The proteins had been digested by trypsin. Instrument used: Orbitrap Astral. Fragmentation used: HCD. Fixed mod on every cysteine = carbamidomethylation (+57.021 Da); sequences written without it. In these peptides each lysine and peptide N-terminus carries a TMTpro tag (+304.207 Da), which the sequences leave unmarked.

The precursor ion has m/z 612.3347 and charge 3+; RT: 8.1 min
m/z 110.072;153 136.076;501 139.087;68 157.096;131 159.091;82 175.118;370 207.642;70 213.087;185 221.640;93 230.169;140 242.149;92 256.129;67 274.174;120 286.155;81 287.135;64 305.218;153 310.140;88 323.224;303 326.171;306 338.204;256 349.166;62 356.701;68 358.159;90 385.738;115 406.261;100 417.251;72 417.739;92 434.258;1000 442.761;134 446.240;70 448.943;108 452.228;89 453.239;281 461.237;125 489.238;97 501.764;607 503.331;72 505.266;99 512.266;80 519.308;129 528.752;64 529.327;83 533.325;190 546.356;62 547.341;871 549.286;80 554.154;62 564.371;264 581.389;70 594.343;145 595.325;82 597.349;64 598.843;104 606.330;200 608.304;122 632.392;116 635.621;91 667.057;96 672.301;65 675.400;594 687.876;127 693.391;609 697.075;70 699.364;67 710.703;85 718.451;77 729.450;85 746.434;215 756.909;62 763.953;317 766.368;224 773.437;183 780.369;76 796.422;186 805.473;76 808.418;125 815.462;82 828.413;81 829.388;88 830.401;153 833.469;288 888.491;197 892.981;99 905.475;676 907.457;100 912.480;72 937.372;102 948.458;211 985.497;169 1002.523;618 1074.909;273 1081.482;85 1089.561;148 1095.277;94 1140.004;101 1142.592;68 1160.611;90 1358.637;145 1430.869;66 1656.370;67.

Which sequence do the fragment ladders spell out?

Charge 3+ and m/z 612.3347 put the neutral mass of the precursor at 1833.982 Da.

y ions read from the C-terminal end; the starting point is water plus a proton (19.018):
y1 175.118: +156.100 = R
y3 417.251: +242.133 = maybe E + L/I; order not shown
y5 693.391: +276.140 = maybe L/I + Y; order not shown
y6 808.418: +115.027 = D
y7 905.475: +97.057 = P
y8 1002.523: +97.048 = P
y9 1089.561: +87.038 = S
Whole peptide (MH+) minus the last y ion: 745.43 = a stretch of undetermined residues

b series | from N-terminus | start H+ (1.007):
b1 434.258: +433.251 = E with the terminal +304.21
b2 547.341: +113.083 = L/I
b3 675.400: +128.059 = Q
b4 746.434: +71.034 = A
b5 833.469: +87.035 = S
b 1142.592: +309.123 = a stretch of undetermined residues

Reading, N- to C-terminus: ELQASPPD<gap 276.140><gap 242.133>R (unresolved stretches are given as masses). I and L are not distinguished.

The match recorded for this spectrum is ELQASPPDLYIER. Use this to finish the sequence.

Gap 276.140 -> LY (276.147)
Gap 242.133 -> IE (242.127)
Whole peptide: calculated 1833.980 Da, measured 1833.982.

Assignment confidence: 99%
Assigned peaks:
136.076 Imm-Y
175.118 y(1)
213.087 int. PD
242.149 int. LQ
256.129 int. ASP
286.155 y(2)-H2O
287.135 y(2)-NH3
310.140 int. PPD
326.171 int. PDL
406.261 a(1)
417.251 y(3)
434.258 b(1)
453.239 y(7)(2+)
489.238 int. PDLY
501.764 y(8)(2+)
505.266 int. DLYI
529.327 b(2)-H2O
547.341 b(2)
606.330 precursor-H2O(3+)
675.400 b(3)
693.391 y(5)
746.434 b(4)
805.473 a(5)
808.418 y(6)
815.462 b(5)-H2O
833.469 b(5)
905.475 y(7)
985.497 y(8)-NH3
1002.523 y(8)
1089.561 y(9)
1142.592 b(8)